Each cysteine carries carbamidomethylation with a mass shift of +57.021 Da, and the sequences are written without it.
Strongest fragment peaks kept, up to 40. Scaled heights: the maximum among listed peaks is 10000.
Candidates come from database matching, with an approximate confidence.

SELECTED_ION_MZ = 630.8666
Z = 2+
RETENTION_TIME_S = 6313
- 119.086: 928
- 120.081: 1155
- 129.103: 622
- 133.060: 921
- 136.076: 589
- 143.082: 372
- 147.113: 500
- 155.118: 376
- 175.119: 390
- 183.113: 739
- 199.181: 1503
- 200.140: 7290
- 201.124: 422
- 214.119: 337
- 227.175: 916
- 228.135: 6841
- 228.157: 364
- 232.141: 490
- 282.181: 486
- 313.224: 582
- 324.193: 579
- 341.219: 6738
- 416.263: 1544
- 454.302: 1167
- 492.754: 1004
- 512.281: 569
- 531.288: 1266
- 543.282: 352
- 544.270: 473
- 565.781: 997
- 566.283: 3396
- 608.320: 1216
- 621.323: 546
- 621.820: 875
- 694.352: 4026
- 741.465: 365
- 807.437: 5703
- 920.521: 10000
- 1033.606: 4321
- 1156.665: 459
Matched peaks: y1 (175.119), y2 (232.141), y4 (416.263), y5 (531.288), y6 (694.352), y7 (807.437), y8 (920.521), y9 (1033.606), b2 (228.135), b3 (341.219), b4 (454.302), b3-NH3 (324.193), a2 (200.140), a3 (313.224), internal LI-CO (199.181), internal LI (227.175), Y immonium (136.076)
What it could be:
* NLIILYDAIGR, very likely
Molecular formula: C58H97N15O16; Mass error: -4.1 ppm; Intensity explained: 76%; Bonds covered: 8 of 10; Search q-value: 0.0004; Order not shown by the fragments: N1-L2, A8-I9

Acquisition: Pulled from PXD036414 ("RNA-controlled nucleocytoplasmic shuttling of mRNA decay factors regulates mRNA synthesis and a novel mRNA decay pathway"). The biological source of the sample is Saccharomyces cerevisiae. Sample details: treatment: anti-FLAG pull-down (bait Xrn1-FLAG); extract: SDS-PAGE in-gel tryptic digest. Proteins were cut into peptides with trypsin. The instrument in this experiment was Q Exactive; ions were fragmented by HCD.